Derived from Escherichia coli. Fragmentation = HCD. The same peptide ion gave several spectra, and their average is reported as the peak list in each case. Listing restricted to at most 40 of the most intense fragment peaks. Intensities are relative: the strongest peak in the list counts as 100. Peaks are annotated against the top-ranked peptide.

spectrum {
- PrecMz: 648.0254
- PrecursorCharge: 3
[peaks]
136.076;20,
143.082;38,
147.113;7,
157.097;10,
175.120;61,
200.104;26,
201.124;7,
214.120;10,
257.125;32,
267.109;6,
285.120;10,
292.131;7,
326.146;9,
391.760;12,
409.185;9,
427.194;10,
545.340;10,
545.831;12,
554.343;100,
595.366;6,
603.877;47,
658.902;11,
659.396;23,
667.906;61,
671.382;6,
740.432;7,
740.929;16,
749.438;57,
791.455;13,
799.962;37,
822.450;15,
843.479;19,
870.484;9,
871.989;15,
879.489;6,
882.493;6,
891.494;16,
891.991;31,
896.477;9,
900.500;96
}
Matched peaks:
imm Y 136.08
b1 143.08
y1 175.12
b2 200.10
b3 257.13
int YQ 292.13
b4-H2O 326.15
y6++ 391.76
b5-H2O 427.19
y9-H2O++ 545.34
y9-NH3++ 545.83
y9++ 554.34
y10-NH3++ 595.37
y10++ 603.88
y11-H2O++ 658.90
y11-NH3++ 659.40
y11++ 667.91
y12-H2O++ 740.43
y12-NH3++ 740.93
y12++ 749.44
y13-NH3++ 791.46
y13++ 799.96
y14++ 843.48
y15++ 871.99
y16-H2O++ 891.49
y16-NH3++ 891.99
y16++ 900.50
Best match: [Carbamyl]-VGGSTYQVPVEVRPVRR
Confidence: 0.99
Other possibilities: nothing close
Protein: Small ribosomal subunit protein uS7 (rpsG, P02359)
Species: Escherichia coli
Order taken from the database: P9-E11, V12-R16